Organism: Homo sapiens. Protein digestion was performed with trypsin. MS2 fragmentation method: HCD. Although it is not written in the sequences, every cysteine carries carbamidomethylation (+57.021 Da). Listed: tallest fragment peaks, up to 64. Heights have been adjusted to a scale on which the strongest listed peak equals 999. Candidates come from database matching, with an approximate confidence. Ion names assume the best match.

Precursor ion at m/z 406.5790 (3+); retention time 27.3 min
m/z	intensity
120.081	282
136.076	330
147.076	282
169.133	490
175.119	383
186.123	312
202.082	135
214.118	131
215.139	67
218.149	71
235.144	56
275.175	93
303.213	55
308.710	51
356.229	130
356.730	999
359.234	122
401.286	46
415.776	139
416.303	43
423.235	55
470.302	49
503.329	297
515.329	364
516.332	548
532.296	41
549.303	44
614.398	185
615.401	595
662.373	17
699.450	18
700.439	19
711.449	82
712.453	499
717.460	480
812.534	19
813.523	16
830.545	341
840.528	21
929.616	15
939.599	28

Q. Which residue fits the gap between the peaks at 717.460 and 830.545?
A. Gap of 113.085 observed, consistent with residue mass 113.084 for leucine or isoleucine (L/I).

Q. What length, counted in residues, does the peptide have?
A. Its length is 11 residues.

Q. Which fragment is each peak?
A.
717.460: y6+
175.119: y1+
830.545: y7+
503.329: y4+
147.076: a2+
415.776: y7++
359.234: y6++
303.213: y2+
308.710: y5++
812.534: y7-H2O+
700.439: y6-NH3+
699.450: y6-H2O+
813.523: y7-NH3+
929.616: y8+

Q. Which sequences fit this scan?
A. SSNVLTLSLKR, firm

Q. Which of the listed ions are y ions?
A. y1, y2, y4, y5, y6, y7 and y8.